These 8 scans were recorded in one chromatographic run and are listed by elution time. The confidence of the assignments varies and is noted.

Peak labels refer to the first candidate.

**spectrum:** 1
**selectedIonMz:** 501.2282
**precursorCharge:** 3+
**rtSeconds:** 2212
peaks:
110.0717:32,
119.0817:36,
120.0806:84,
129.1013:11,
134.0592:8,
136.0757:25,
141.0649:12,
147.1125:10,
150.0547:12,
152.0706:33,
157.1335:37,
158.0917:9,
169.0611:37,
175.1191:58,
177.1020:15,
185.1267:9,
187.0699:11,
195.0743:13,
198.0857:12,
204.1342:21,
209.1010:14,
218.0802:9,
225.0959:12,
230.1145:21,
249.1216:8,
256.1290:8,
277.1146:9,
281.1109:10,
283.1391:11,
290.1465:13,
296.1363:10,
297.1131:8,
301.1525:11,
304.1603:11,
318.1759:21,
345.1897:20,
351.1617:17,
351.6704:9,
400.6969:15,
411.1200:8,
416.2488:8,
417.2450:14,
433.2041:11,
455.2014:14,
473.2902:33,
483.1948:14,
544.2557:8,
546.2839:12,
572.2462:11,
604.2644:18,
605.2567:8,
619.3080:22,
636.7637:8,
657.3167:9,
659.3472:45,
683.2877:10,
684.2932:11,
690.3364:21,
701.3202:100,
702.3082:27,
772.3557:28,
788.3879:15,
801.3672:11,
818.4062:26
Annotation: 175.1191 y1 +R | 290.1465 y2 +D | 604.2644 y5 +GQE | 701.3202 y6 +P | 351.1617 y6++ | 772.3557 y7 +A | 230.1145 b2 +TQ | 801.3672 b7 | 158.0917 y1-NH3 | 684.2932 y6-NH3 | 283.1391 internal-PGQ | 296.1363 internal-SHA | 110.0717 imm H | 120.0806 imm F
ID: TQEFSHAPGQEDR 99%
Elemental formula: C62H92N20O24
Theoretical neutral mass: 1500.6593 Da
Matched intensity: 35%
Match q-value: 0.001
Taxon: Streptococcus pneumoniae

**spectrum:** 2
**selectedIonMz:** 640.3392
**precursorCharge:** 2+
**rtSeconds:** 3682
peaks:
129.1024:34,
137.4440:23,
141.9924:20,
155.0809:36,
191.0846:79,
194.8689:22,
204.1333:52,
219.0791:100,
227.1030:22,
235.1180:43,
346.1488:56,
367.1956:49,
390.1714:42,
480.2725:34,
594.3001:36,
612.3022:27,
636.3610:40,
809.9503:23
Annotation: 204.1333 y2 +GK | 367.1956 y3 +Y | 480.2725 y4 +L | 636.3610 y6 +GV | 219.0791 b2 +M(ox)A | 129.1024 y1-H2O | 155.0809 b2-CH4SO | 191.0846 a2
ID: M(ox)AGPTGIGVLYGK 90%
Elemental formula: C57H94N14O17S
Theoretical neutral mass: 1278.6642 Da
Matched intensity: 57%
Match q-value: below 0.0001
Taxon: Streptococcus pneumoniae

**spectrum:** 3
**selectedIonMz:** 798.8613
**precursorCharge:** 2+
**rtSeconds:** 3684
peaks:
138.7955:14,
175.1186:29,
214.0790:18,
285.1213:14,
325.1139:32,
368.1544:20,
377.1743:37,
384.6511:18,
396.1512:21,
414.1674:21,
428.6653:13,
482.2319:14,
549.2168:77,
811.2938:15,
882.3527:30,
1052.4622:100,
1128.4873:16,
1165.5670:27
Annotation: 175.1186 y1 +R | 377.1743 y3 +SD | 549.2168 y5 +GD | 882.3527 y8 +AFD | 1052.4622 y10 +GL | 1165.5670 y11 +I | 414.1674 b5-H2O
ID: ESGSAIGLAFDGDSDR 90%
Elemental formula: C65H101N19O28
Theoretical neutral mass: 1595.7063 Da
Matched intensity: 62%
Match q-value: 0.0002
Taxon: Streptococcus pneumoniae

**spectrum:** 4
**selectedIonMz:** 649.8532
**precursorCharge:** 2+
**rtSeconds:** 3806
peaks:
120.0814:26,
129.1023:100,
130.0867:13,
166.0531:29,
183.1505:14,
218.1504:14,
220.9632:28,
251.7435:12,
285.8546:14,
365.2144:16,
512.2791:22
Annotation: 218.1504 y2 +AK | 365.2144 y3 +F | 512.2791 y4 +F | 129.1023 y1-H2O | 130.0867 y1-NH3 | 120.0814 imm F
ID: KVTEDTLFFAK 90%
Elemental formula: C61H95N13O18
Theoretical neutral mass: 1297.6918 Da
Matched intensity: 66%
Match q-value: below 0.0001
Taxon: Streptococcus pneumoniae

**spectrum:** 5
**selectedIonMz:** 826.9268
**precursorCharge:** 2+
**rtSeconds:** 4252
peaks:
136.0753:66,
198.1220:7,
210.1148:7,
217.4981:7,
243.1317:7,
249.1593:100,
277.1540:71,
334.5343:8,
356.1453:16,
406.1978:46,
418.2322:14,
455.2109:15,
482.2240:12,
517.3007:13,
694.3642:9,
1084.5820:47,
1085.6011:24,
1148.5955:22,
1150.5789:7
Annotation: 482.2240 y4 | 1148.5955 y10 | 277.1540 b2 +YL | 406.1978 b3 +E | 418.2322 y4-CH4SO | 517.3007 y5-CH4SO | 1084.5820 y10-CH4SO | 249.1593 a2 | 243.1317 internal-LE | 356.1453 internal-PEE | 455.2109 internal-EVPE | 136.0753 imm Y
ID: YLEVPEEVLVTSM(ox)K 90%
Elemental formula: C74H121N15O25S
Theoretical neutral mass: 1651.8379 Da
Matched intensity: 86%
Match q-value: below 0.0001
Taxon: Streptococcus pneumoniae

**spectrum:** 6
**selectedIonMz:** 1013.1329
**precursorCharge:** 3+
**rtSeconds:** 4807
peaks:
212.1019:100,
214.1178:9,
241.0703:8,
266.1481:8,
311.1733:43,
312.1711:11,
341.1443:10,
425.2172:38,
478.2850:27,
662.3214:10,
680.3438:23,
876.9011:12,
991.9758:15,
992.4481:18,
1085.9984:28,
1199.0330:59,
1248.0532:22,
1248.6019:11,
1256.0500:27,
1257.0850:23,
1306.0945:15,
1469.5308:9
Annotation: 478.2850 y3 +RFR | 680.3438 y5 +SD | 876.9011 y15++ | 991.9758 y17++ +TE | 1085.9984 y19++ +ST | 1199.0330 y21++ +PE | 1256.0500 y22++ +N | 662.3214 y5-H2O | 341.1443 internal-EPN
ID: SEPNVNPESTTETFTSGAFFVDSDRFR 60%

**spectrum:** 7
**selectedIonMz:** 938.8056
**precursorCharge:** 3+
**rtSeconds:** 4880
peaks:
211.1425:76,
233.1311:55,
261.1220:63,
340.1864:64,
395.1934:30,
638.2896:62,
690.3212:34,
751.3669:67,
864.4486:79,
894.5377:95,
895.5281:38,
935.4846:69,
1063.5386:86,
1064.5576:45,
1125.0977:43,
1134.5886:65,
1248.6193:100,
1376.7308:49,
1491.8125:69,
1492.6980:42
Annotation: 395.1934 y3 +YGR | 638.2896 y5 +NE | 751.3669 y6 +L | 864.4486 y7 +L | 935.4846 y8 +A | 1063.5386 y9 +Q | 1134.5886 y10 +A | 1248.6193 y11 +N | 1376.7308 y12 +K | 261.1220 b2 +YP | 233.1311 a2 | 211.1425 internal-PL | 340.1864 internal-PLE
ID: YPLESVTTM(ox)ATIDKNAQALLNEYGR 90%
Elemental formula: C122H196N32O42S
Theoretical neutral mass: 2813.3906 Da
Matched intensity: 70%
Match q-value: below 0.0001
Taxon: Streptococcus pneumoniae

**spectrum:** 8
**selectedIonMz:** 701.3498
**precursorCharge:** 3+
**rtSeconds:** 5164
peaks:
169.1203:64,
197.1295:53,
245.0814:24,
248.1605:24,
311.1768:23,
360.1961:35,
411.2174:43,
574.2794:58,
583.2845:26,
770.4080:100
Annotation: 248.1605 y2 +TK | 411.2174 y3 +Y | 574.2794 y4 +Y | 770.4080 y6 +PV | 197.1295 b2-H2O
ID: LTQEEIDEIFNPVYYTK 90%
Elemental formula: C97H144N20O32
Theoretical neutral mass: 2101.0256 Da
Matched intensity: 62%
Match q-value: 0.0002
Taxon: Streptococcus pneumoniae

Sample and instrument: Organisms in this study: Streptococcus pneumoniae TIGR4 and Streptococcus pneumoniae D39. Cell lysates of Streptococcus pneumoniae strains TIGR4, a TIGR4 prp deletion mutant and D39 were fractionated by size-exclusion chromatography to identify an unknown protease. Protein bands from SDS-PAGE of the collected fractions were excised and identified by LC-MS/MS. Conditions of this sample: strain: D39; genotype: wild type; material: cell lysate; extract: size-exclusion fractions 4-5, >10 kDa, SDS-PAGE band. Digestion: trypsin. Acquisition instrument: Q Exactive HF.